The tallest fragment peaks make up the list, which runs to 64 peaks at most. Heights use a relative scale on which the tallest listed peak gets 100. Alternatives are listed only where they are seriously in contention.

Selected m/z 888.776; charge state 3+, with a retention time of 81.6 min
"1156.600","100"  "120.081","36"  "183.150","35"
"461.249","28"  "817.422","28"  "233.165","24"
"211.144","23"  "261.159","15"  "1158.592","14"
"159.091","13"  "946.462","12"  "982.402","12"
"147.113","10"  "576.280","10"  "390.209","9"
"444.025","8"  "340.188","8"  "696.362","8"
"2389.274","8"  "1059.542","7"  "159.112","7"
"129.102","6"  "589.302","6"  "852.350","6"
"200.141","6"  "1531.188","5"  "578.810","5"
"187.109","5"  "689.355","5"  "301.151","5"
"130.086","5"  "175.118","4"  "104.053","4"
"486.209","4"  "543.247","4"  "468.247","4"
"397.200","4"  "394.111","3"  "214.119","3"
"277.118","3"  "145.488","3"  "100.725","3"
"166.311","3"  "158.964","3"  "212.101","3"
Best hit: LFEAQMM(ox)DLSVNIPLEGALDAGWK - 0.50; alternatively LFEAQM(ox)MDLSVNIPLEGALDAGWK - 0.50
Localization is not certain.
Protein match: V-type ATP synthase beta chain (atpB, A0A0B7GT84) | Protein positions: 383-406 | Precursor neutral mass: 2663.306 Da
Interpreted peaks (top candidate):
"1156.600","100" [y11]  "120.081","36" [imm(F)]  "183.150","35" [internal IP-CO]
"461.249","28" [y4]  "817.422","28" [y8]  "233.165","24" [a2]
"211.144","23" [internal IP]  "261.159","15" [b2]  "1158.592","14" [n/a]
"159.091","13" [imm(W)]  "946.462","12" [y9]  "982.402","12" [b8]
"147.113","10" [y1]  "576.280","10" [y5]  "390.209","9" [b3]
"444.025","8" [n/a]  "340.188","8" [internal PLE]  "696.362","8" [n/a]
"2389.274","8" [n/a]  "1059.542","7" [y10]  "159.112","7" [internal SV-CO]
"129.102","6" [y1-H2O]  "589.302","6" [b5]  "852.350","6" [n/a]
"200.141","6" [n/a]  "1531.188","5" [n/a]  "578.810","5" [y11++]
"187.109","5" [internal SV]  "689.355","5" [y6]  "301.151","5" [internal SVN]
"130.086","5" [y1-NH3]  "175.118","4" [n/a]  "104.053","4" [imm(M)]
"486.209","4" [n/a]  "543.247","4" [n/a]  "468.247","4" [internal PLEGA]
"397.200","4" [n/a]  "394.111","3" [internal MM(ox)D]  "214.119","3" [internal VN]
"277.118","3" [internal FE]  "145.488","3" [n/a]  "100.725","3" [n/a]
"166.311","3" [n/a]  "158.964","3" [n/a]  "212.101","3" [n/a]

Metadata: Experimental condition: material: cell pellet. Peptides were produced with trypsin as the protease. Recorded on Q Exactive.